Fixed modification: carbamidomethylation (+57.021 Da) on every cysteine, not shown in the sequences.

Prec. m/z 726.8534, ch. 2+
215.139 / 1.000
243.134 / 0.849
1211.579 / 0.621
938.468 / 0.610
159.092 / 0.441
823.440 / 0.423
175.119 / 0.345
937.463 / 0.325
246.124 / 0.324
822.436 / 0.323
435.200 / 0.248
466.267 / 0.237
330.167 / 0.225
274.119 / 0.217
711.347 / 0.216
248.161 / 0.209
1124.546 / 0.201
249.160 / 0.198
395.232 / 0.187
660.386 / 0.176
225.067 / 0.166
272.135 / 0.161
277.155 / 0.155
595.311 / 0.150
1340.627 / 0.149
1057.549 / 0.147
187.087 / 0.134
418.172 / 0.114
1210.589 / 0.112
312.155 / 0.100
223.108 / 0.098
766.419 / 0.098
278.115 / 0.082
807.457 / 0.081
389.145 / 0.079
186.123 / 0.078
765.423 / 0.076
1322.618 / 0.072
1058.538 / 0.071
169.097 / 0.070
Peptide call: IESWDGGLEAFTK
Reliability: 99%
Modified residues: none; Molecular formula: C66H97N15O22; Theoretical neutral mass: 1451.6933 Da; Share of listed intensity explained: 51%; From protein: 1,4-alpha-glucan branching enzyme (A0A8R2GAR6)
Identified fragments: 159.092 (W immonium), 215.139 (a2), 243.134 (b2), 246.124 (int. SW-CO), 248.161 (y2), 274.119 (int. SW), 312.155 (b3-H2O), 330.167 (b3), 389.145 (int. SWD), 395.232 (y3), 466.267 (y4), 595.311 (y5), 765.423 (y7), 822.436 (y8), 937.463 (y9), 1210.589 (y11)

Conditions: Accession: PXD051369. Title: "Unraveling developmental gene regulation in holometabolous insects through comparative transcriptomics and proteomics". The sample was sourced from Bombyx mori. Sample conditions: material: whole animal; time: egg, freshly laid (white); stage: egg. Proteins were cut into peptides with trypsin. Run on Orbitrap Exploris 480, fragmented with HCD.